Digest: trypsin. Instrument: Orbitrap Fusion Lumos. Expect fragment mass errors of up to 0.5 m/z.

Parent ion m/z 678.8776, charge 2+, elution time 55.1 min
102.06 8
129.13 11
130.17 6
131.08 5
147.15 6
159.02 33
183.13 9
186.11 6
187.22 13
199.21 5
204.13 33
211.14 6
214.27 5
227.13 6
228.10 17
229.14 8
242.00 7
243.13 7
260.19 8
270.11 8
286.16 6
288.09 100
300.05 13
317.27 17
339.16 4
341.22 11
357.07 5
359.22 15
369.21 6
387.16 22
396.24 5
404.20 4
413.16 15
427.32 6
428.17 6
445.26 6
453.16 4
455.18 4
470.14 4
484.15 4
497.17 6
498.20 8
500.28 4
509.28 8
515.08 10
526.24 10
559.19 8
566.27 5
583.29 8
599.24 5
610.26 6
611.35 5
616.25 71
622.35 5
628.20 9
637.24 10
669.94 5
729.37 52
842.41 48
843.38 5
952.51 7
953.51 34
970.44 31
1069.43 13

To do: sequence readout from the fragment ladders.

The uncharged mass of the precursor at m/z 678.8776 (2+) is 1355.741 Da.

In the y series, reading runs from the C-terminus and begins at water plus a proton (19.018):
y1 147.15: +128.13 = K/Q
y2 204.13: +56.98 = G
y3 317.27: +113.14 = L/I
y4 445.26: +127.99 = K/Q
y5 559.19: +113.93 = N
y6 616.25: +57.06 = G
y7 729.37: +113.12 = L/I
y8 842.41: +113.04 = L/I
y9 970.44: +128.03 = K/Q
y10 1069.43: +98.99 = V
Last y ion to whole peptide (MH+): 287.32 = a gap that fits M + R, or T + W (order open)

b fragments, read from the N-terminus, starting with one proton (1.007):
b2 159.02: +158.01 = a gap that fits A + S, or G + T (order open)
b3 288.09: +129.07 = E
b4 387.16: +99.07 = V
b5 515.08: +127.92 = K/Q
b6 628.20: +113.12 = L/I

Sequence with mass gaps: <158.01>EV(K/Q)LLGN(K/Q)LG(K/Q). Leu and Ile weigh the same, so both are written L.

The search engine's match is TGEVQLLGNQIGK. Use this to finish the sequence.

158.01: TG, 158.069 by calculation
The peptide's calculated mass is 1355.741 Da.

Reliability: almost certain, 99%
Annotation: y1 = 147.15, y2 = 204.13, y3 = 317.27, y4 = 445.26, y5 = 559.19, y6 = 616.25, y7 = 729.37, y8 = 842.41, y9 = 970.44, y10 = 1069.43, b2 = 159.02, b3 = 288.09, b4 = 387.16, b5 = 515.08, b6 = 628.20, y2-H2O = 186.11, y4-NH3 = 428.17, y6-NH3 = 599.24, y9-H2O = 952.51, y9-NH3 = 953.51, b3-H2O = 270.11, b4-H2O = 369.21, b5-H2O = 497.17, b5-NH3 = 498.20, b6-H2O = 610.26, a3 = 260.19, a4 = 359.22, prec-H2O++ = 669.94, y8 iso1 = 843.38